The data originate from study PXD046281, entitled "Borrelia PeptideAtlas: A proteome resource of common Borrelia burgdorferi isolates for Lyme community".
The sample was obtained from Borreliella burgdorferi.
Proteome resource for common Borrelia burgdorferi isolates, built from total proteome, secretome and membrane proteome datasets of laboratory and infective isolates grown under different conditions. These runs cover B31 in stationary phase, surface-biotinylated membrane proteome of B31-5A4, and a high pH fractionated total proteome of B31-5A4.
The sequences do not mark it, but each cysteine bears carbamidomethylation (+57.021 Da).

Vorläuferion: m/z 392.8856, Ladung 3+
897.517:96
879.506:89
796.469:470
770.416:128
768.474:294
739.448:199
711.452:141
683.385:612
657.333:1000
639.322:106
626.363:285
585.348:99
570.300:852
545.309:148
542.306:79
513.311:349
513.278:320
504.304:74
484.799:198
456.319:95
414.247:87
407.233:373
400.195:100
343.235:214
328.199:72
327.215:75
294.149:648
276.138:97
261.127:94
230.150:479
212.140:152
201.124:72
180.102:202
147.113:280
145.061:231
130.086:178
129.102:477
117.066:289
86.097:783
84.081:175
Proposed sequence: SGLRAGDIIM(ox)K, firm
Chemical formula: C49H89N15O16S
Calculated mass: 1175.6332 Da
Precursor mass error: +1.5 ppm
Explained intensity: 61%
Order not shown by the fragments: L3-R4, A5-G6
Assigned peaks: y1 147.113 | y2 294.149 | y3 407.233 | y10(2+) 545.309 | b2 145.061 | b4 414.247 | b6 542.306 | b7 657.333 | b8 770.416 | y1-18 129.102 | y1-17 130.086 | y2-18 276.138 | y3-64 343.235 | y4-64 456.319 | y10-64(2+) 513.311 | b7-18 639.322 | a2 117.066 | a3 230.150 | internal-IM(ox) 261.127 | internal-GLR 327.215 | internal-RAGD 400.195 | K-17 immonium 84.081 | L/I immonium 86.097